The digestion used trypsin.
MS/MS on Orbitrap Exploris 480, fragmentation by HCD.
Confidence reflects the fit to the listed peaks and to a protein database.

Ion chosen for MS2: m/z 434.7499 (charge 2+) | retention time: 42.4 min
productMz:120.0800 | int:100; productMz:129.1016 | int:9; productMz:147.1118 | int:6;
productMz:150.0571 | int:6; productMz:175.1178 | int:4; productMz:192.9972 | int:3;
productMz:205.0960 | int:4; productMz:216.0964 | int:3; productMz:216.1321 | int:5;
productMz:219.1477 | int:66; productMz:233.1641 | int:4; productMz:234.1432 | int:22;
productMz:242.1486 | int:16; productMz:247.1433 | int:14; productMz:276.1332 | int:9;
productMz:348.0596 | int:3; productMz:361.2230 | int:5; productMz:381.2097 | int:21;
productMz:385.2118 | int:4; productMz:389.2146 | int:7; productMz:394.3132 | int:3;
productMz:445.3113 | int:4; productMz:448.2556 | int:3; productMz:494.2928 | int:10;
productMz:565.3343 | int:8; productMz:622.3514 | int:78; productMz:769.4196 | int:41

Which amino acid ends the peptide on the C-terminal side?
Lysine (K).

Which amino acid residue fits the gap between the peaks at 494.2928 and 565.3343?
The residue mass of alanine (A) is 71.0371, which matches the gap of 71.0415.

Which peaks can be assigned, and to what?
147.1118 y1, 234.1432 y2, 381.2097 y3, 494.2928 y4, 565.3343 y5, 622.3514 y6, 769.4196 y7, 385.2118 y7^2, 247.1433 b2, 129.1016 y1-H2O, 216.1321 y2-H2O, 219.1477 a2, 205.0960 int. FG, 242.1486 int. GAL, 276.1332 int. FGA, 389.2146 int. FGAL, 120.0800 immonium F

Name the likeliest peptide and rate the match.
VFGALFSK
Certainty: 0.99
Competing matches: none

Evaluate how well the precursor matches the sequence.
Calc. m/z 434.7500, error -0.2 ppm.

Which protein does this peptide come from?
J domain-containing protein (dnj-16, C1P627), residues 121 to 128.